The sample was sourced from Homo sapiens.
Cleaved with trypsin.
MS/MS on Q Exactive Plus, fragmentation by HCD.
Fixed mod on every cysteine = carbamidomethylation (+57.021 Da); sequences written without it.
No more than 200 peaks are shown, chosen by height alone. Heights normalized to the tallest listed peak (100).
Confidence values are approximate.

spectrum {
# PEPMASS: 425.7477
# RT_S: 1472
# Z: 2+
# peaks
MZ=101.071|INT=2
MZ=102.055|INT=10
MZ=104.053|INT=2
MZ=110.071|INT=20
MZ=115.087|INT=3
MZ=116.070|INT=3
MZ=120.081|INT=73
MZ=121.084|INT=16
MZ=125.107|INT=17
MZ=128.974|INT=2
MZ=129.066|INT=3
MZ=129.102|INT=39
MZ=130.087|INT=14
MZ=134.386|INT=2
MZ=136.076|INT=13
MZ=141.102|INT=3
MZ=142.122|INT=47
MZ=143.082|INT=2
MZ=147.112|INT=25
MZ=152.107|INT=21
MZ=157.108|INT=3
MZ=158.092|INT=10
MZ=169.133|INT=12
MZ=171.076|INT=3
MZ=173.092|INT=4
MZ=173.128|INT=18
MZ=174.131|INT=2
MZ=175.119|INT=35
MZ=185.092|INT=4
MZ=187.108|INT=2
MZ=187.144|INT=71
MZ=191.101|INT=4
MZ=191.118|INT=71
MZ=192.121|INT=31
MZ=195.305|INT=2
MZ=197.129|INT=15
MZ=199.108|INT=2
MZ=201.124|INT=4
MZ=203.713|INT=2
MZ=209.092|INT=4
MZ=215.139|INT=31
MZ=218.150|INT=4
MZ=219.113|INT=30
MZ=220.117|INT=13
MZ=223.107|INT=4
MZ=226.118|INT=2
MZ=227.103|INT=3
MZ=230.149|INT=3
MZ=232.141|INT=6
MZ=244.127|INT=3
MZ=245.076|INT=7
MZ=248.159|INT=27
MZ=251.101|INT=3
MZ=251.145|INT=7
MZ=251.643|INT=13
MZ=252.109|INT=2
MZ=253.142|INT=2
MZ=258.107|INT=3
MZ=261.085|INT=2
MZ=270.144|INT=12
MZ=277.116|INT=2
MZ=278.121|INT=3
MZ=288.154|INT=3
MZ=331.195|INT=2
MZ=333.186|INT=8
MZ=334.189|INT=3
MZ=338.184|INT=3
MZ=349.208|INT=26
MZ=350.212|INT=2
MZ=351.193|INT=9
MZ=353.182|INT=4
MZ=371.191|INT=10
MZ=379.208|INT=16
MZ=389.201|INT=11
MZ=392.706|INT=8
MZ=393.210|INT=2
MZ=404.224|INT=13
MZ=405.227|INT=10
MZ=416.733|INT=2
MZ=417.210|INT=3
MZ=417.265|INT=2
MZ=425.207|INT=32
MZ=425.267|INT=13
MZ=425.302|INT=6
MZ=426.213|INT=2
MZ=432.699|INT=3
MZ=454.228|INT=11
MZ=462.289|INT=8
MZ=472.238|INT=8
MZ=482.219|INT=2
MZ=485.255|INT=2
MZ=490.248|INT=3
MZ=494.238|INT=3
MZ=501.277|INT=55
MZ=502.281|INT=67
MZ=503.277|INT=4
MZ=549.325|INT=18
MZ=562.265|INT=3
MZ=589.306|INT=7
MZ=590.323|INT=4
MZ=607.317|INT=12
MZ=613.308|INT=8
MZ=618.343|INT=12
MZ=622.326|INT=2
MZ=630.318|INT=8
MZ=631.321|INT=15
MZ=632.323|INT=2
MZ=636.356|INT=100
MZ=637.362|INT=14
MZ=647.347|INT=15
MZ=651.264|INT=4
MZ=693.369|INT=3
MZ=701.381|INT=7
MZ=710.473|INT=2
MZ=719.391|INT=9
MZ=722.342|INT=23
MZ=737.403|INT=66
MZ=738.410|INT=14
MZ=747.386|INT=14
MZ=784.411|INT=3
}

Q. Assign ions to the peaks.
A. 147.11 y1, 248.16 y2, 349.21 y3, 462.29 y4, 549.33 y5, 636.36 y6, 737.40 y7, 215.14 b2, 389.20 b4, 502.28 b5, 129.10 y1-H2O, 130.09 y1-NH3, 230.15 y2-H2O, 331.20 y3-H2O, 618.34 y6-H2O, 719.39 y7-H2O, 197.13 b2-H2O, 371.19 b4-H2O, 187.14 a2, 270.14 int SSL-H2O, 288.15 int SSL, 350.21 y3 M+1, 637.36 y6 M+1, 738.41 y7 M+1

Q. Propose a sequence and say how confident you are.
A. LTSSLTTK
How sure: 98%
Other possibilities: n/a
Looks chimeric with: AFEPATGR (2+), giving 175.12 y1, 219.11 b2, 232.14 y2, 333.19 y3, 404.22 y4, 501.28 y5, 630.32 y6